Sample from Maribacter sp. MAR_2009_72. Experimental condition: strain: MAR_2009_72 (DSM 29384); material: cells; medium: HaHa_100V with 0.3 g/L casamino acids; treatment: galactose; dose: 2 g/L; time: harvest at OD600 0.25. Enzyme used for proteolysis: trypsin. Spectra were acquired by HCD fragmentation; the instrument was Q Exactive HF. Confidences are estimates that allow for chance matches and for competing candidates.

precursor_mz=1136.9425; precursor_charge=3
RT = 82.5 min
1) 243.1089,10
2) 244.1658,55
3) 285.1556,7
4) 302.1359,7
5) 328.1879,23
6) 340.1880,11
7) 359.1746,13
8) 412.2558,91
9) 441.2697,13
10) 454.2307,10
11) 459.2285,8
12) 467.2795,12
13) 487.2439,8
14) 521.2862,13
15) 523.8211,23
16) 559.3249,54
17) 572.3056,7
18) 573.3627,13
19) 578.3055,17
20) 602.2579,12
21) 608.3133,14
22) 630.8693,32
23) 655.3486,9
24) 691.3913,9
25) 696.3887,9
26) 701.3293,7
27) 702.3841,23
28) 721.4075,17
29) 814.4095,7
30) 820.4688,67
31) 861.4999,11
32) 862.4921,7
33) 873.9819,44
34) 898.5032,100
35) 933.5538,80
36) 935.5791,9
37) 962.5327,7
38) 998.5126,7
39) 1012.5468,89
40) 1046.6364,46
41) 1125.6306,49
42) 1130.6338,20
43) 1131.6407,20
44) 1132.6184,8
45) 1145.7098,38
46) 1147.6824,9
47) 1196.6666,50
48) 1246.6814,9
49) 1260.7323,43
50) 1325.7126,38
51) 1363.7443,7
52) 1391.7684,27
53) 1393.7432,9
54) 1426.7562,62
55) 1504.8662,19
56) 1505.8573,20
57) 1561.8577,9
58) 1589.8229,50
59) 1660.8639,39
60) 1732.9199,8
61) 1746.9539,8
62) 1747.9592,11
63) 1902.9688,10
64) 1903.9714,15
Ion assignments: 244.1658 [y2+ +PK] | 412.2558 [y4+ +PA] | 559.3249 [y5+ +F] | 521.2862 [b5+] | 608.3133 [b6+ +S] | 721.4075 [b7+ +L] | 820.4688 [b8+ +V] | 933.5538 [b9+ +I] | 467.2795 [b9++] | 1046.6364 [b10+ +L] | 523.8211 [b10++] | 1145.7098 [b11+ +V] | 573.3627 [b11++] | 1260.7323 [b12+ +D] | 630.8693 [b12++] | 1391.7684 [b13+ +M] | 696.3887 [b13++] | 1504.8662 [b14+ +I] | 1746.9539 [b17+ +GNA] | 873.9819 [b17++] | 655.3486 [y12-H2O++] | 243.1089 [internal GNA] | 285.1556 [internal IGN] | 302.1359 [internal TEA] | 328.1879 [internal LVD] | 441.2697 [internal ILVD] | 459.2285 [internal LVDM] | 1505.8573 [b14+ isotope] | 1747.9592 [b17+ isotope]
First choice: IAQAHSLVILVDMIGNAAYTEALNP[Oxidation]VEFPAPK
Certainty: probable, 85%
Close rivals: none of these, unlikely, 15%
PTMs: oxidation on P25
Error: +7.6 ppm
Order taken from the database: I1-H5, G15-A17, A18-E27, P29-A30, P31-K32